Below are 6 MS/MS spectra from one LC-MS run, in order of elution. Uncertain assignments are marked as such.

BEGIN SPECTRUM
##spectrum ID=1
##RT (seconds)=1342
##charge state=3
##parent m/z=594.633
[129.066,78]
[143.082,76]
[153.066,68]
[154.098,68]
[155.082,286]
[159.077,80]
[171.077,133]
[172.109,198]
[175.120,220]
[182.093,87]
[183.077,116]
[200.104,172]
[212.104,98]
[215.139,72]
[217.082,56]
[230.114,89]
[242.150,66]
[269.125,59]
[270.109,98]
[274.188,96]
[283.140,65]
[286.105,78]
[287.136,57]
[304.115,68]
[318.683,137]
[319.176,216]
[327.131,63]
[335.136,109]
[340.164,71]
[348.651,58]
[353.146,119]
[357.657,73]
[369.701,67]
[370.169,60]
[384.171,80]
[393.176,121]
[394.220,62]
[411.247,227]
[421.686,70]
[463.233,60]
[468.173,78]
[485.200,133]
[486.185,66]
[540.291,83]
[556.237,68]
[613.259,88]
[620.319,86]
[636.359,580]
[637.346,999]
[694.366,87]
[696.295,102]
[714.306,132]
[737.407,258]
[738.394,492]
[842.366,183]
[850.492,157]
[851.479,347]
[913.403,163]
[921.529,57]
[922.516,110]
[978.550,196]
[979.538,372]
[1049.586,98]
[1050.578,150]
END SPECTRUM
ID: QASTDAGTAGALTPQ[+0.9840]HVR
Posterior probability: 0.99
Lower-ranked matches: none found
Elemental formula: C73H120N24O28; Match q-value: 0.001; Protein's organism: Homo sapiens; Residues whose order the peaks leave open: Q1-A2, T4-T8
What each peak is:
y5	637.35
y6	738.39
y9	979.54
y7	851.48
y3	411.25
y1	175.12
y5++	319.18
a2	172.11
b10-H2O	842.37
b2	200.10
b11-H2O	913.40
y10	1050.58
b5-H2O	485.20
b8-H2O	714.31
b2-NH3	183.08
y8	922.52
b3-NH3	270.11
internal AGT-H2O	212.10
y2	274.19
internal AGT	230.11
b7-H2O	613.26
b2-H2O	182.09
y5-NH3	620.32
y4	540.29
internal AS	159.08
internal AG	129.07
internal STD-H2O	286.11
internal LT	215.14
internal STD	304.12
b6-H2O	556.24
y6++	369.70
internal GAL	242.15
b5-NH3	486.19
y3-NH3	394.22
internal PQ[+0.9840]HV	463.23
b3-H2O	269.13
b3	287.14
internal TD	217.08

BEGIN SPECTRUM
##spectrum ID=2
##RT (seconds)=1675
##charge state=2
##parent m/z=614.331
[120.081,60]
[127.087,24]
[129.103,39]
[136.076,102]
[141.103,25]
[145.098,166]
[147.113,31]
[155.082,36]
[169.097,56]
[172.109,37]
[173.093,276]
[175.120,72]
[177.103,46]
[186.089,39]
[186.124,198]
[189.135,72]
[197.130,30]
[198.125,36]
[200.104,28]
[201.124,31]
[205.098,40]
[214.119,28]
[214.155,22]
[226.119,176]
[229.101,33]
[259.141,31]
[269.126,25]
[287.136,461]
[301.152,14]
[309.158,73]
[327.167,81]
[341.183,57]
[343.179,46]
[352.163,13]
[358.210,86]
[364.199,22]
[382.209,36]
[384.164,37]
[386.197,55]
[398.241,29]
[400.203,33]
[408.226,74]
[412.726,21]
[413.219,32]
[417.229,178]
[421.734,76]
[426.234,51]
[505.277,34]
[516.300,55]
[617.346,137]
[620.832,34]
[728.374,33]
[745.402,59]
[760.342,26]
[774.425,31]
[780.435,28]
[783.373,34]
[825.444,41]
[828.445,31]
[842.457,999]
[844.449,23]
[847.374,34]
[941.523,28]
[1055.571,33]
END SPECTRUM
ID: TANVPQTVPMR[+14.0157]
Posterior probability: 0.90
Lower-ranked matches: none found
Elemental formula: C52H90N16O16S; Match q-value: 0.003; Protein's organism: Homo sapiens; Residues whose order the peaks leave open: T1-A2, P9-M10
What each peak is:
y7	842.46
b3	287.14
b2	173.09
internal NV-CO	186.12
y3	417.23
internal PQ	226.12
a2	145.10
y5	617.35
internal PQT	327.17
y7++	421.73
internal PQT-H2O	309.16
y1	189.14
y6	745.40
y4	516.30
internal VPQT	426.23
internal AN	186.09
y1-NH3	172.11
internal ANVP	382.21
b2-H2O	155.08
internal PQ-CO	198.13
internal PM	229.10
y9	1055.57
y6-NH3	728.37
y3-NH3	400.20
y7-NH3++	413.22
internal TV	201.12
a3	259.14
internal VP	197.13
y8	941.52
internal NV	214.12
b3-H2O	269.13
y6-H2O++	364.20
y7-H2O++	412.73

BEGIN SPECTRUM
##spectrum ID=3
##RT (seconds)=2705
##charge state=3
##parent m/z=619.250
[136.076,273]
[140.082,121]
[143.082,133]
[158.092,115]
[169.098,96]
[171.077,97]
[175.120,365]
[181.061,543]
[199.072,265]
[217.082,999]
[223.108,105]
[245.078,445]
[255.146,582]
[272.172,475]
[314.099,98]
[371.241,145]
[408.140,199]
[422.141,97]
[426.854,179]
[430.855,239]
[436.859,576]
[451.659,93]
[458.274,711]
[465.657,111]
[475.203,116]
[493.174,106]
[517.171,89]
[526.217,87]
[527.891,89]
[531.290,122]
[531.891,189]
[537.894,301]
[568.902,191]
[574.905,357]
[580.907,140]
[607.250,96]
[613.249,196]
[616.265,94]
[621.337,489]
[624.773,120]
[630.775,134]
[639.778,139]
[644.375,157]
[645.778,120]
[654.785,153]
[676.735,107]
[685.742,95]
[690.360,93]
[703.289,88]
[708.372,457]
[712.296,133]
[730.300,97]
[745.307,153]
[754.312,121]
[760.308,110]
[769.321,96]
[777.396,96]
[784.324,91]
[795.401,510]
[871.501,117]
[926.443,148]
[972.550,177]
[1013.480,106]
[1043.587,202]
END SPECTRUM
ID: DESTDSGLSMSSYSVPR + a calcium ion in place of two protons (+37.947 Da) (site open)
Posterior probability: 0.90
Lower-ranked matches: none found
Protein's organism: Homo sapiens
What each peak is:
a2	217.08
y4	458.27
y2-NH3	255.15
y7	795.40
y5	621.34
y2	272.17
y6	708.37
b2	245.08
y1	175.12
y15+++	537.89
imm. Y	136.08
p-H2O+++	613.25
y8	926.44
y3	371.24
y16+++	580.91
y13++	712.30
y14-NH3++	754.31
y1-NH3	158.09
y9	1013.48
b3-H2O	314.10
y7-H2O	777.40
y6-H2O	690.36
y13-H2O++	703.29

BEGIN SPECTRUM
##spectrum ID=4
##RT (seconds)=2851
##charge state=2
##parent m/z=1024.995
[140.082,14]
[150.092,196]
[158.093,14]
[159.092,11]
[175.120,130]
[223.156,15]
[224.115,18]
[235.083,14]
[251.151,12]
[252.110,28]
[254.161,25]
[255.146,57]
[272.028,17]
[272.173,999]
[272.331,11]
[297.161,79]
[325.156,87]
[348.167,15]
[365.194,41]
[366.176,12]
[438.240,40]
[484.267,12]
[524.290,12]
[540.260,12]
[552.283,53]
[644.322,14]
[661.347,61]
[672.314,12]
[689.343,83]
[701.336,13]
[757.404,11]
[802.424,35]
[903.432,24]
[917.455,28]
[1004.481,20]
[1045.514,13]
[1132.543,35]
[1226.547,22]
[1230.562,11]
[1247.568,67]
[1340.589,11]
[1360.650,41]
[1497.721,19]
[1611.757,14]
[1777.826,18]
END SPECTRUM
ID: unassigned

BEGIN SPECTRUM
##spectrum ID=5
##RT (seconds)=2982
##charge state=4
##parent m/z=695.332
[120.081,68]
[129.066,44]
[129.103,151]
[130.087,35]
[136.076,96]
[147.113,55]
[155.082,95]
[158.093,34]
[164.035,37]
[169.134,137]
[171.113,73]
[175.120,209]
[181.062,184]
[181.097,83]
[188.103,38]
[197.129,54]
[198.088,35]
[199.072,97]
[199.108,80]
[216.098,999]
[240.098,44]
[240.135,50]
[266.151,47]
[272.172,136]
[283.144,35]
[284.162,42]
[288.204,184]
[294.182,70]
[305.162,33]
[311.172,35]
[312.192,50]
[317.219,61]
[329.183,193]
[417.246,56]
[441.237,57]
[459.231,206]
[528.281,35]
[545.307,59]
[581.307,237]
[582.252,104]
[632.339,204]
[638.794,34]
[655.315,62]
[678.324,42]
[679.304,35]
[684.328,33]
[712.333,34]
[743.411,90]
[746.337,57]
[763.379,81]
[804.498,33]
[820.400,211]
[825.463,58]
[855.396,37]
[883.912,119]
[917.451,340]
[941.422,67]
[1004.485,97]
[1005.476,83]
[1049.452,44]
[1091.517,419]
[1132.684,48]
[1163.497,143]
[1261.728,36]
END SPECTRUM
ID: no reliable match

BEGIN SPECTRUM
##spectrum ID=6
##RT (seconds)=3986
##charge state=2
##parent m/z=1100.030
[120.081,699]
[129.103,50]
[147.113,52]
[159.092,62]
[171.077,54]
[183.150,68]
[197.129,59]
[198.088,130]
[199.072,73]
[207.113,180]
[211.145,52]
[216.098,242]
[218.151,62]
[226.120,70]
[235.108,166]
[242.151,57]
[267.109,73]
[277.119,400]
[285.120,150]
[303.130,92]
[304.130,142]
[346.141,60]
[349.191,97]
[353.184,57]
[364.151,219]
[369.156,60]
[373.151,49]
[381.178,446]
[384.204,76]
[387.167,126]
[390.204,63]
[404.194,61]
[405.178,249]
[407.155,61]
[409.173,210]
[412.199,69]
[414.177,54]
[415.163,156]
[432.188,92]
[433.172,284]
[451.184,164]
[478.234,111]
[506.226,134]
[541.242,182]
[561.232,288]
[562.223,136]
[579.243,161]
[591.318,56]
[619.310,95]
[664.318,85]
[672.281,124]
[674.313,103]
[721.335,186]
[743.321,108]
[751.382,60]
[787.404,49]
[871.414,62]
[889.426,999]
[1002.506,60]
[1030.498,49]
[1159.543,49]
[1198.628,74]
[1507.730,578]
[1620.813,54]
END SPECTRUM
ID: QSSFEIPD[-18.0106]DVPLPAGWEMAK
Posterior probability: 0.45
Lower-ranked matches: QSSFEIPDD[-18.0106]VPLPAGWEMAK, probability 0.45
Too few site-determining ions to place the modification firmly.
Protein's organism: Homo sapiens
What each peak is, taking the likeliest candidate:
y8	889.43
imm. F	120.08
y14	1507.73
internal FE	277.12
b5-H2O	561.23
b4-NH3	433.17
b2	216.10
internal SFE	364.15
internal PD[-18.0106]DV	409.17
y6	721.34
internal PAGWE	541.24
internal SF-CO	207.11
internal SF	235.11
internal SSFE	451.18
b5	579.24
b3-H2O	285.12
internal PD[-18.0106]DVP	506.23
b2-H2O	198.09
internal PAGWEM	672.28
y4	478.23
b6-H2O	674.31
y3	349.19
internal PD[-18.0106]DVPL	619.31
b4-H2O	432.19
b3	303.13
y5	664.32
y11	1198.63
b2-NH3	199.07
internal PAG	226.12
internal PAGW	412.20
internal IP-CO	183.15
internal FEI	390.20
imm. W	159.09
y2	218.15
y8-H2O	871.41
y9	1002.51
internal SFE-H2O	346.14
internal VP	197.13
y15	1620.81
internal IP	211.15
y1	147.11
y1-H2O	129.10
internal GWE	373.15

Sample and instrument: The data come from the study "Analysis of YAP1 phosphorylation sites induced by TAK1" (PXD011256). Sampled organism(s): Homo sapiens. Anti-Flag immunoprecipitation of YAP from transfected HEK293T cells, trypsin digestion 16 h, C18 ZipTip desalting; nano-LC (Easy nLC, 12 cm C18 1.9 µm column) on LTQ Orbitrap Elite; label-free phosphosite quantitation by extracted ion chromatograms. Conditions of this sample: strain: HEK293T; material: cells; genotype: Flag-YAP with HA-TAK1 overexpression; extract: anti-Flag immunoprecipitate (YAP). The protease here was trypsin. Acquired on LTQ Orbitrap Elite with HCD.